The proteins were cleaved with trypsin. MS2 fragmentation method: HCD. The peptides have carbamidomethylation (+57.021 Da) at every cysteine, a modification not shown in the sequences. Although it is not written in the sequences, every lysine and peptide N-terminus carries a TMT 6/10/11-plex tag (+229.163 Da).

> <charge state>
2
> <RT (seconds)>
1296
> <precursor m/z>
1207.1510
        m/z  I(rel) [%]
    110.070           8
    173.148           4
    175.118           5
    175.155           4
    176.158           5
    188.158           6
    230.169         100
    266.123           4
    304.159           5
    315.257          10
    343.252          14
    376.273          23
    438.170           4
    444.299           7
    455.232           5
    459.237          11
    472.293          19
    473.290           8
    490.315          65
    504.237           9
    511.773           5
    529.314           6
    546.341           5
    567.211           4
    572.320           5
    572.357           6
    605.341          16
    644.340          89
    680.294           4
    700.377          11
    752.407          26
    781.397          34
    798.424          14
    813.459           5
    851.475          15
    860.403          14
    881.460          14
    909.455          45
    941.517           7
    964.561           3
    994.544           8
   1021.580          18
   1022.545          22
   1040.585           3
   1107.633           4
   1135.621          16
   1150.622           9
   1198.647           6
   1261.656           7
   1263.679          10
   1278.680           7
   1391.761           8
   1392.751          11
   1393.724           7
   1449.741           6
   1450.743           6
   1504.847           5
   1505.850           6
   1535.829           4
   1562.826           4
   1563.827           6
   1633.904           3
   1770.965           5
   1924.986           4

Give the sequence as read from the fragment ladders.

The precursor is at m/z 1207.1510, its charge is 2+, and its neutral mass is 2412.287 Da.

y ladder as read from the C-terminus, with water plus a proton (19.018) as the base:
y1 376.273: +357.255 = K(+229.16)
y2 490.315: +114.042 = N
y3 605.341: +115.026 = D
y4 752.407: +147.066 = F
y5 851.475: +99.068 = V
y6 964.561: +113.086 = L/I
y7 1021.580: +57.019 = G
y8 1150.622: +129.042 = E
y9 1278.680: +128.058 = Q
y10 1391.761: +113.081 = L/I
y11 1504.847: +113.086 = L/I
Intact peptide (MH+) less the final y ion: 908.45 = a gap that this step does not resolve

b series, N-terminal end first, starting from the mass of a proton (1.007):
b1 343.252: +342.245 = L/I with the terminal +229.16
b2 472.293: +129.041 = E
b3 529.314: +57.021 = G
b4 644.340: +115.026 = D
b5 781.397: +137.057 = H
b6 909.455: +128.058 = Q
b7 1022.545: +113.090 = L/I
b8 1135.621: +113.076 = L/I
b9 1263.679: +128.058 = Q
b? 1449.741: +186.062 = a mass that would fit W, or A + D, or E + G
b? 1562.826: +113.085 = L/I

The spectrum matches LEGDHQLLQEGLVFDNK, whose calculated mass is 2412.305 Da. The steps do not tell L from I, so the letters chosen there are not shown by the ladders.

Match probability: 0.99
Assignments: 110.070 [immonium H] | 230.169 [tag ion] | 266.123 [int HQ] | 315.257 [a1] | 343.252 [b1] | 376.273 [y1] | 438.170 [int GDHQ] | 444.299 [a2] | 472.293 [b2] | 473.290 [y2-NH3] | 490.315 [y2] | 529.314 [b3] | 605.341 [y3] | 644.340 [b4] | 752.407 [y4] | 781.397 [b5] | 851.475 [y5] | 881.460 [a6] | 909.455 [b6] | 964.561 [y6] | 994.544 [a7] | 1021.580 [y7] | 1022.545 [b7] | 1107.633 [a8] | 1135.621 [b8] | 1150.622 [y8] | 1198.647 [parent-NH3^2] | 1261.656 [y9-NH3] | 1263.679 [b9] | 1278.680 [y9] | 1391.761 [y10] | 1449.741 [b11] | 1450.743 [b11+i] | 1504.847 [y11] | 1505.850 [y11+i] | 1562.826 [b12] | 1563.827 [b12+i] | 1924.986 [y15-NH3]